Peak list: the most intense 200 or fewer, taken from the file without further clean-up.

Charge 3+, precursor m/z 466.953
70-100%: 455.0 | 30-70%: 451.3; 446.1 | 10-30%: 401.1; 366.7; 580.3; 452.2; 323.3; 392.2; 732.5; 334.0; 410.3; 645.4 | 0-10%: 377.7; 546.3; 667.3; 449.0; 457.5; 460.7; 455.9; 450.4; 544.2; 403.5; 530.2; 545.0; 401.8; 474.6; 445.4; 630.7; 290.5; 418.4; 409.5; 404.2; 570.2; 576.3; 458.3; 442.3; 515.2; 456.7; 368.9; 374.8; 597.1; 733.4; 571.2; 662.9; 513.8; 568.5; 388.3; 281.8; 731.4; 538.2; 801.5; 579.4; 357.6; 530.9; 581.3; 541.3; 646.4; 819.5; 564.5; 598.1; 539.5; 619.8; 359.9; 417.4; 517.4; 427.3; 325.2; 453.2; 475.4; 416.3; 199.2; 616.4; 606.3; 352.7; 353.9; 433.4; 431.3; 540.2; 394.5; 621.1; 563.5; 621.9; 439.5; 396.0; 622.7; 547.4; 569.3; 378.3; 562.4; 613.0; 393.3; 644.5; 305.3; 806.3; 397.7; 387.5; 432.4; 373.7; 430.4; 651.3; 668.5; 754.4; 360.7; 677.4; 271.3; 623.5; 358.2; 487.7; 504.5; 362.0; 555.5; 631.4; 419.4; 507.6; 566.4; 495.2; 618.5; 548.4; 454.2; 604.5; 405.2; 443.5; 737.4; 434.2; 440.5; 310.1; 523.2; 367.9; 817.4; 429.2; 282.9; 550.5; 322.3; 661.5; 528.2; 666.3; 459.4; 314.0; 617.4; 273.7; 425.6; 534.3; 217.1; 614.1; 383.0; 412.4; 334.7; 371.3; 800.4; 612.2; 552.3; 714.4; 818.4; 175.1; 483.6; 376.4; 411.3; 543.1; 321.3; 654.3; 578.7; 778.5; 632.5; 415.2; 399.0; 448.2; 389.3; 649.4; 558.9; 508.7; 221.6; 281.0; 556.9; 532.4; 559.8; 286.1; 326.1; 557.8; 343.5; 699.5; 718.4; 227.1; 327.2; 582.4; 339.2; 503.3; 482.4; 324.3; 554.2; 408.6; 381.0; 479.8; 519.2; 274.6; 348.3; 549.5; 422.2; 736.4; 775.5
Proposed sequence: [+304.2071]-IQVSSEK[+304.2071] [firm]
Calculated monoisotopic mass: 1397.8375 Da | Share of listed intensity explained: 29% | Source protein: Cell cycle and apoptosis regulator protein 2 (CCAR2, Q8N163) | Location: 281-287 | Species: Homo sapiens | Measured neutral mass: 1397.837 Da | Order not shown by the fragments: I1-Q2
Identified fragments: 323.3 = b3²⁺; 366.7 = b4²⁺; 377.7 = y4²⁺; 401.1 = b5-H2O²⁺; 410.3 = b5²⁺; 451.3 = y1; 452.2 = y1+i; 546.3 = b2; 547.4 = b2+i; 580.3 = y2; 581.3 = y2+i; 645.4 = b3; 646.4 = b3+i; 667.3 = y3; 668.5 = y3+i; 732.5 = b4; 733.4 = b4+i; 819.5 = b5

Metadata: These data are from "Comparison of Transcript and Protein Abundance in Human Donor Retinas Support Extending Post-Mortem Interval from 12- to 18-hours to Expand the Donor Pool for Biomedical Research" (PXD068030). The sample comes from Homo sapiens. The enzyme used for digestion was trypsin. Spectra from Orbitrap Eclipse, fragmentation method CID. Fragments were measured at unit resolution, so match them within 0.5 m/z.